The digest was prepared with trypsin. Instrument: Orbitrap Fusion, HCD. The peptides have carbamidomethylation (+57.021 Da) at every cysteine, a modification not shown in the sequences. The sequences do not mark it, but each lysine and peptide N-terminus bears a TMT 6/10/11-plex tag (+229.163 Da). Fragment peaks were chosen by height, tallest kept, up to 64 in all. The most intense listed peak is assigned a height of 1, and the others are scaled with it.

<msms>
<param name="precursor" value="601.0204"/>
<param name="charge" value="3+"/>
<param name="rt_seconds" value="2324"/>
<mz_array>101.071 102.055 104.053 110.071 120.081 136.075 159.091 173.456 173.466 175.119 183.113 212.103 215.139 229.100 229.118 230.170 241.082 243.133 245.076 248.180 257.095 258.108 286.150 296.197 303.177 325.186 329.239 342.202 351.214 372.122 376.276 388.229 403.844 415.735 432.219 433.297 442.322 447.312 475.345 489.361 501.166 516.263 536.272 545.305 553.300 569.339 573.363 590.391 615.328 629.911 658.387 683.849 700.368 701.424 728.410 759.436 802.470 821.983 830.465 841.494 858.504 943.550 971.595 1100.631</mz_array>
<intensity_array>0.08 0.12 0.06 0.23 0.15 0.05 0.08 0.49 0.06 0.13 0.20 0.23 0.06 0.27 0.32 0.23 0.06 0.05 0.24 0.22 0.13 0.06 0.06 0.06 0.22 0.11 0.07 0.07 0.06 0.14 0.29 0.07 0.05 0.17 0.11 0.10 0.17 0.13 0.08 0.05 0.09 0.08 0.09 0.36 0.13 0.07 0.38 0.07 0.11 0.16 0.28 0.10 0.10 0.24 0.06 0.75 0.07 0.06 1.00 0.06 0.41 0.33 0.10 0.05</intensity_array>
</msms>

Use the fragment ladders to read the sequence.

Precursor at m/z 601.0204 and 3+, hence neutral mass 1800.039 Da.

y-ion ladder, read starting at the C-terminus, from H2O plus a proton (19.018):
y1 175.119: +156.101 = R
y2 303.177: +128.058 = Q
y3 432.219: +129.042 = E
y4 545.305: +113.086 = L/I
y5 658.387: +113.082 = L/I
y6 759.436: +101.049 = T
y7 858.504: +99.068 = V
y8 971.595: +113.091 = L/I
y9 1100.631: +129.036 = E
Last y -> MH+ (whole peptide): 700.42 = a gap that this step does not resolve

b series, reading in from the N-terminus, initial value a proton (1.007):
b1 329.239: +328.232 = V with the terminal +229.16
b2 442.322: +113.083 = L/I
b3 573.363: +131.041 = M
b4 701.424: +128.061 = Q
b5 830.465: +129.041 = E
b6 943.550: +113.085 = L/I

Result: VLMQELVTLIEQR, 1800.038 Da (calculated). The ladders do not distinguish L from I.

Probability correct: 99%
Fragment annotation:
mz,ion
101.071,imm(Q)
102.055,imm(E)
104.053,imm(M)
175.119,y1
215.139,internal-TL
230.170,tag ion
243.133,internal-EL
258.108,internal-QE
286.150,y2-NH3
303.177,y2
329.239,b1
342.202,internal-ELV
432.219,y3
442.322,b2
545.305,y4
573.363,b3
658.387,y5
701.424,b4
759.436,y6
802.470,a5
830.465,b5
858.504,y7
943.550,b6
971.595,y8
1100.631,y9